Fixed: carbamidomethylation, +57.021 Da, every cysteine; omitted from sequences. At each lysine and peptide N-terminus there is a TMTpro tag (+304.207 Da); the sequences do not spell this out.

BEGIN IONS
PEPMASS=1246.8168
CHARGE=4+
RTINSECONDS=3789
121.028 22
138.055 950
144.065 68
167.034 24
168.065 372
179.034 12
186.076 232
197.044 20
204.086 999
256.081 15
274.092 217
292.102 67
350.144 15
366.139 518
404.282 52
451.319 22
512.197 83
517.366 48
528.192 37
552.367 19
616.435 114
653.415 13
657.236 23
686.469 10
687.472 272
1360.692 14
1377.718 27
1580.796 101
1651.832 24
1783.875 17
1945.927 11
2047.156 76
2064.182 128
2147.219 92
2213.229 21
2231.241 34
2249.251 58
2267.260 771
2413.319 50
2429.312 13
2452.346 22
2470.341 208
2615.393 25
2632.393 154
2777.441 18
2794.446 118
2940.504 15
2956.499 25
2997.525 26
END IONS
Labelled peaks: 451.319 y1 +K; 552.367 y2 +T; 653.415 y3 +T; 1377.718 y10; 404.282 b1 +V; 517.366 b2 +L; 616.435 b3 +V; 687.472 b4 +A; 1360.692 y10-NH3; 138.055 ox HexNAc fragment; 144.065 ox HexNAc fragment; 168.065 ox HexNAc-2H2O; 186.076 ox HexNAc-H2O; 204.086 ox HexNAc; 274.092 ox NeuAc-H2O; 292.102 ox NeuAc; 366.139 ox HexHexNAc; 512.197 ox HexHexNAcFuc; 528.192 ox Hex2HexNAc; 657.236 ox HexHexNAcNeuAc; 2064.182 Y0; 2267.260 Y1; 2413.319 Y1+Fuc; 2470.341 Y2; 2632.393 Y3; 2794.446 Y4; 2956.499 Y5
Candidates, best first: {"VLVAPPSEEAN(HexNAc6Hex6Fuc1NeuAc2)TTK isolated at M+1": "fairly confident"}
Elemental formula: C191[13C]14H338N26[15N]4O109
Bonds covered: 7 of 13

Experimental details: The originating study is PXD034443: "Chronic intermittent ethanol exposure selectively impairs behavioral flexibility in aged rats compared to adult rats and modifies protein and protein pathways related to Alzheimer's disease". The sample was obtained from Rattus norvegicus. Experimental condition: material: hippocampus; time: young adult (8 weeks old at start); tmt mix: ethanol gavage and water gavage rats; fraction: 23. Protease for the digest: trypsin. The measurements were made on Q Exactive HF.